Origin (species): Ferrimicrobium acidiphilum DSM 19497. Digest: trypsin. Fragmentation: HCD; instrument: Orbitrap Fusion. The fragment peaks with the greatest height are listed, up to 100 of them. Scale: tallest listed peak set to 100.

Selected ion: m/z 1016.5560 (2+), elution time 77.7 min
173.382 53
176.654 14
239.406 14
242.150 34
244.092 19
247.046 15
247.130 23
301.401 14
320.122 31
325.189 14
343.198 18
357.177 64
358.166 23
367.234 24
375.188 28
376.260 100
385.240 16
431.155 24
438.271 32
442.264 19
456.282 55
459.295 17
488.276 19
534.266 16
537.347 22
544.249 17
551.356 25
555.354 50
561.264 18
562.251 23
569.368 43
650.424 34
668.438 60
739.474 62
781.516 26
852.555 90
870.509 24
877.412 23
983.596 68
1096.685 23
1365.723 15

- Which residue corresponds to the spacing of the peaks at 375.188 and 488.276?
  Delta = 113.088; match: leucine or isoleucine (L/I) (residue mass 113.084).

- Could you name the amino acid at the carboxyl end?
  Leucine or isoleucine (L/I).

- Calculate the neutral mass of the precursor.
  2031.097 Da, i.e. (m/z − 1.00728) × 2.

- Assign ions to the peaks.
  242.150	internal LQ
244.092	internal QD
247.130	y2
320.122	internal DGF
343.198	internal GLTA
357.177	y3-H2O
358.166	y3-NH3
367.234	b4-H2O
375.188	y3
385.240	b4
438.271	b5-H2O
456.282	b5
488.276	y4
551.356	b6-H2O
569.368	b6
650.424	b7-H2O
668.438	b7
781.516	b8
852.555	b9
983.596	b10
1096.685	b11

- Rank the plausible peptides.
  LGLTAIVLAMIEDGFLQDL
Probability: 0.99
Close rivals: none